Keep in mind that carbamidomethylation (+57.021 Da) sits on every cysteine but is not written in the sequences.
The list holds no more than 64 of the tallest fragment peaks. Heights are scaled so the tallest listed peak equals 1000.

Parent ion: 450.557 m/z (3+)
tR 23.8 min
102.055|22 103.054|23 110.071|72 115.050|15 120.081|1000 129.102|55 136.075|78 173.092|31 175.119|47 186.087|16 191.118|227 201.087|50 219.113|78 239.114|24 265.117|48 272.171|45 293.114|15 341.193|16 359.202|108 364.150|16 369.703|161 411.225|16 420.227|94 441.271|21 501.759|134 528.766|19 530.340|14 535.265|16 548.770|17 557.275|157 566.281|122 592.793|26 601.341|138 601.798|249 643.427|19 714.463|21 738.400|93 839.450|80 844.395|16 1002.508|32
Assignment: FAEYTHK(+114.04)SPR (prob. 99%)
PTMs: a diglycine remnant of ubiquitin on K7
Formula: C60H88N18O18
Monoisotopic mass: 1348.6524 Da
Bonds covered: 9 of 9
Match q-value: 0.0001
Organism: Mus musculus
Neutral mass: 1348.649 Da
Identified fragments: 102.055: immonium E; 110.071: immonium H; 120.081: immonium F; 136.075: immonium Y; 173.092: internal AE-28; 175.119: y1; 191.118: a2; 201.087: internal AE; 219.113: b2; 239.114: internal TH; 265.117: internal YT; 272.171: y2; 293.114: internal EY; 341.193: y3-18; 359.202: y3; 364.150: internal AEY; 369.703: y5^2+; 411.225: y6-18^2+; 420.227: y6^2+; 501.759: y7^2+; 557.275: y8-18^2+; 566.281: y8^2+; 592.793: y9-18^2+; 601.341: y4; 601.798: y9^2+; 738.400: y5; 839.450: y6; 1002.508: y7

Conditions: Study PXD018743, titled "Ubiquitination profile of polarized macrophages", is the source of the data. The origin of the sample is Mus musculus. Experimental condition: material: macrophages; treatment: vehicle (PBS); extract: K-ε-GG ubiquitin remnant peptide enrichment. Proteins were proteolysed with trypsin. Tandem mass spectra were obtained on Q Exactive by means of HCD fragmentation.